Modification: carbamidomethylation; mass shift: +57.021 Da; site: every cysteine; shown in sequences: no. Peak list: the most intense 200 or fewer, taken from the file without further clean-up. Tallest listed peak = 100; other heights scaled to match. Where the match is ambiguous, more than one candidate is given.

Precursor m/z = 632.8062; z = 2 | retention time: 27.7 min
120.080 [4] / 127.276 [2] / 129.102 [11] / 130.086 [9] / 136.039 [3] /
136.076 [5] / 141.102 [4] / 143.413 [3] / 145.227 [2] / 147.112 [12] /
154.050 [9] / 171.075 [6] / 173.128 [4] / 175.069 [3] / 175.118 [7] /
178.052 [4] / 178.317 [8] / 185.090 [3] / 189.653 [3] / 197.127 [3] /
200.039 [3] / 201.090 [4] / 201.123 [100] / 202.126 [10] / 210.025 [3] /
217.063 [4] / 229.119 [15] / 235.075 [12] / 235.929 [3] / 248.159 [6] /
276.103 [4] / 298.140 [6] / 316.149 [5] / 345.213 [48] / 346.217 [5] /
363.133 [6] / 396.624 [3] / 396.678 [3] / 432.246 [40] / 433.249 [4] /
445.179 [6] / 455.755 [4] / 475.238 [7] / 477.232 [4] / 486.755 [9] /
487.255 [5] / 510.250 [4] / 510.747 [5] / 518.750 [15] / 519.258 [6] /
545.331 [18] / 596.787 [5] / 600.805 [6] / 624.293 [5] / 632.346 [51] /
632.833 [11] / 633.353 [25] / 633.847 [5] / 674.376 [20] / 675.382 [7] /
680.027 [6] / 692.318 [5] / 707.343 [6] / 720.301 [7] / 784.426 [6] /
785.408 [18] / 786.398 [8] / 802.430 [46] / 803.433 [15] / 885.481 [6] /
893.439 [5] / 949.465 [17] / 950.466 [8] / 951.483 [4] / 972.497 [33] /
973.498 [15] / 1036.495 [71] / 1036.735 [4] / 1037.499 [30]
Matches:
1. DISM(ox)QELSPTK (prob. 99%)
PTMs: oxidation on M4; Elemental formula: C52H89N13O21S; Error: -3.0 ppm; Intensity explained: 72%; Bond coverage: 9 of 10; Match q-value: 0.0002; Measured neutral mass: 1263.598 Da
Fragment matches: 147.112 y1, 248.159 y2, 345.213 y3, 432.246 y4, 545.331 y5, 674.376 y6, 802.430 y7, 949.465 y8, 475.238 y8++, 1036.495 y9, 518.750 y9++, 229.119 b2, 316.149 b3, 129.102 y1-H2O, 130.086 y1-NH3, 784.426 y7-H2O, 785.408 y7-NH3, 972.497 y9-CH4SO, 486.755 y9-CH4SO++, 298.140 b3-H2O, 445.179 b4-H2O, 201.123 a2, 600.805 parent-CH4SO++, 624.293 parent-NH3++, 217.063 internal SM(ox)-H2O, 235.075 internal SM(ox), 276.103 internal M(ox)Q, 363.133 internal SM(ox)Q, 202.126 a2 iso1, 346.217 y3 iso1, 433.249 y4 iso1, 487.255 y9-CH4SO++ iso1, 675.382 y6 iso1, 803.433 y7 iso1, 950.466 y8 iso1, 973.498 y9-CH4SO iso1, 1037.499 y9 iso1

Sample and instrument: Digestion protease: trypsin. MS2 spectra: HCD, acquired on LTQ Orbitrap Elite.